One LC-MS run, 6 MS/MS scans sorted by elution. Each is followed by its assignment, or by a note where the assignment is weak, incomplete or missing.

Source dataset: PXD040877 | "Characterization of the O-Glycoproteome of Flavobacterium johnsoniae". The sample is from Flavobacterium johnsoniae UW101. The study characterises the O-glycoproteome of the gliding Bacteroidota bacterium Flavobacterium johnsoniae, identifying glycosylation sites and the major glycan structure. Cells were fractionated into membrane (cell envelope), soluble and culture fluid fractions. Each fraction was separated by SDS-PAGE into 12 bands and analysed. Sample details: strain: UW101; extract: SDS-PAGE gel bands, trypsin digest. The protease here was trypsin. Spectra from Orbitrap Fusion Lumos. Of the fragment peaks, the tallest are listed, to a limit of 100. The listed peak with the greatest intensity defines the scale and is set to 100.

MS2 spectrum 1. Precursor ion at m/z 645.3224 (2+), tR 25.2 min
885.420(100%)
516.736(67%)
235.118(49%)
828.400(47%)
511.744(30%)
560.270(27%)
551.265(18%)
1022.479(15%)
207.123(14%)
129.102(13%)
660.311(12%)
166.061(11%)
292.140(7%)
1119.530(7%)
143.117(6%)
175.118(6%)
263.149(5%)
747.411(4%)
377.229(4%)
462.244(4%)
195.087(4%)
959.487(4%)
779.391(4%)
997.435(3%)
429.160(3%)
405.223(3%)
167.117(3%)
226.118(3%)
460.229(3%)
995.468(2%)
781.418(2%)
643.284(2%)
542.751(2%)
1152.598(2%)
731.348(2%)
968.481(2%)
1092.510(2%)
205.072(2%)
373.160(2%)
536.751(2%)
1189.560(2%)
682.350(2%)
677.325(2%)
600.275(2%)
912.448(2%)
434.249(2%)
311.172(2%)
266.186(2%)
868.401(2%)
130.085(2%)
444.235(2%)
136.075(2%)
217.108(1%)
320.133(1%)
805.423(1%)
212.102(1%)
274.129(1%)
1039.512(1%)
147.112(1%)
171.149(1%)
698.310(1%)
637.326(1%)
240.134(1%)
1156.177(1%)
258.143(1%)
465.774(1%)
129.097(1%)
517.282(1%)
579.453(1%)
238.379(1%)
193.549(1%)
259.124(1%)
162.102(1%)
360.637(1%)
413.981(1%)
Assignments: a2 143.117 | y1 175.118 | int HG 195.087 | int PH-CO 207.123 | int GPA 226.118 | int PH 235.118 | int PHG 292.140 | a4 377.229 | b4 405.223 | a5 434.249 | b5-H2O 444.235 | int PHGPA 460.229 | b5 462.244 | y10++ 511.744 | y11-H2O++ 551.265 | y11++ 560.270 | y6-NH3 643.284 | y6 660.311 | y7 731.348 | y8 828.400 | y9-NH3 868.401 | y9 885.420 | b11-H2O 968.481 | y10 1022.479 | y11 1119.530
First choice: GIPHGPAPGAMER, probability 0.99
Chemical formula: C55H88N18O16S
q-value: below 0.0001

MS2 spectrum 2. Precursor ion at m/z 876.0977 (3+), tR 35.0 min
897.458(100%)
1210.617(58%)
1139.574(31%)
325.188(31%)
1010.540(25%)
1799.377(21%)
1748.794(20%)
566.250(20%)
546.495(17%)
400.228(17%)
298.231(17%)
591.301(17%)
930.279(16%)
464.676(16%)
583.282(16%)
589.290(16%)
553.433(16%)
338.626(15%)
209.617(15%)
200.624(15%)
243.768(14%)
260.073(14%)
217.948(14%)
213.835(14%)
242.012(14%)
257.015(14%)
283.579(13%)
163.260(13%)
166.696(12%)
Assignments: int PNL 325.188 | b6-NH3 566.250 | b6 583.282 | y7 897.458 | y8 1010.540 | y9 1139.574 | y10 1210.617
First choice: SGNPNLKPETSYQAEIGNEFFRK, probability 0.60

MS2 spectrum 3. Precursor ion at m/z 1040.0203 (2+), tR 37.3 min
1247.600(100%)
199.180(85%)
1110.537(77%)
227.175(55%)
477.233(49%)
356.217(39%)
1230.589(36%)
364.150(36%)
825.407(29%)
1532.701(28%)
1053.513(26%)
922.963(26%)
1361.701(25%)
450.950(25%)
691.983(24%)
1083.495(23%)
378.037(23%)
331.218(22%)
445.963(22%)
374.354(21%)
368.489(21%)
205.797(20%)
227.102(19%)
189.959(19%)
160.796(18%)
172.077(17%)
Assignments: a2 199.180 | b2 227.175 | b3 356.217 | int EYA 364.150 | int IEYA 477.233 | y7 825.407 | y9 1053.513 | y10 1110.537 | y11 1247.600
First choice: LIEYAEIHGIDYNNSSIK, probability 0.90
Chemical formula: C93H143N23O31
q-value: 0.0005

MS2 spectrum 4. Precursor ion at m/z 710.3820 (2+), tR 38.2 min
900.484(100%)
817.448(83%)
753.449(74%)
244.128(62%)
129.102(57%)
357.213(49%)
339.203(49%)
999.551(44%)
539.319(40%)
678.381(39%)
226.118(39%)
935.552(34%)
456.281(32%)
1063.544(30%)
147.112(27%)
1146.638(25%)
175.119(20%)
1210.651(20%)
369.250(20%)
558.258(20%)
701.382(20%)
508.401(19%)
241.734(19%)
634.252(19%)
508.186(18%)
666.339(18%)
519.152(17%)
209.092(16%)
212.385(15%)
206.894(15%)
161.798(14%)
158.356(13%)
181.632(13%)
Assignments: y1-H2O 129.102 | y1 147.112 | b2-H2O 226.118 | b2 244.128 | b3-H2O 339.203 | b3 357.213 | b4 456.281 | b5-CH4SO 539.319 | int PLEM[+15.9949]A 558.258 | prec-CH4SO++ 678.381 | prec-H2O++ 701.382 | y7-CH4SO 753.449 | y7 817.448 | y8-CH4SO 900.484 | y9-CH4SO 999.551 | y9 1063.544
First choice: DKLVM[+15.9949]PLEM[+15.9949]AIK, probability 0.90
Chemical formula: C62H110N14O19S2
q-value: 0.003

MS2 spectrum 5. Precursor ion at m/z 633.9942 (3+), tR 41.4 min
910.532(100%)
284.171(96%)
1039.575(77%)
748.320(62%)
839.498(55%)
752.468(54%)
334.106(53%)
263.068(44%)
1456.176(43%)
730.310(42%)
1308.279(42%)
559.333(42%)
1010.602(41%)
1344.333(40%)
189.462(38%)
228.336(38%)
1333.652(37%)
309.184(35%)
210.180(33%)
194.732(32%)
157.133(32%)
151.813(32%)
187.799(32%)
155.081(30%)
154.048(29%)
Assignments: a2 157.133 | int DM[+15.9949] 263.068 | y2 284.171 | int ADM[+15.9949] 334.106 | b7-H2O 730.310 | b7 748.320 | y6 752.468 | y7 839.498 | y8 910.532 | y9 1039.575
First choice: LADM[+15.9949]ATEIEASELLLHK, probability 0.90
Chemical formula: C82H138N20O29S
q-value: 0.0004

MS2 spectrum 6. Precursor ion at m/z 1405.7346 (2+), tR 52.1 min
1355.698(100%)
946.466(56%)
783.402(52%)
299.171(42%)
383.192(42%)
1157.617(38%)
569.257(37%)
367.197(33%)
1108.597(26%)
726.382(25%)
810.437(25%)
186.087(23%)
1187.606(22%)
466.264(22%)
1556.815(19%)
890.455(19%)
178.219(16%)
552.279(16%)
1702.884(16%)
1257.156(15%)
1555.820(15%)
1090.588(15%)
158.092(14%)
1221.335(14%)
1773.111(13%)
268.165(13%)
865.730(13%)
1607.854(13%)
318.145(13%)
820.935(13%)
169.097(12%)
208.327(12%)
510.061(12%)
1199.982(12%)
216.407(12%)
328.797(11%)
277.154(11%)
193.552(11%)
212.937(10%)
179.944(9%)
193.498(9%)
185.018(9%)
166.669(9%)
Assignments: a2 158.092 | int PA 169.097 | b2 186.087 | int PAV 268.165 | int IY 277.154 | b3 299.171 | int YGP 318.145 | y3 367.197 | int PAVD 383.192 | y4 466.264 | int PAVDAD 569.257 | y6 726.382 | y7 783.402 | y8 946.466 | b11-H2O 1090.588 | b11 1108.597 | y11 1187.606 | y13 1355.698 | y15 1555.820 | y15 13C 1556.815 | y16 1702.884
First choice: NALPAVDADKLFSLPAGAIYGPYVYGK, probability 0.90
Chemical formula: C133H200N30O37
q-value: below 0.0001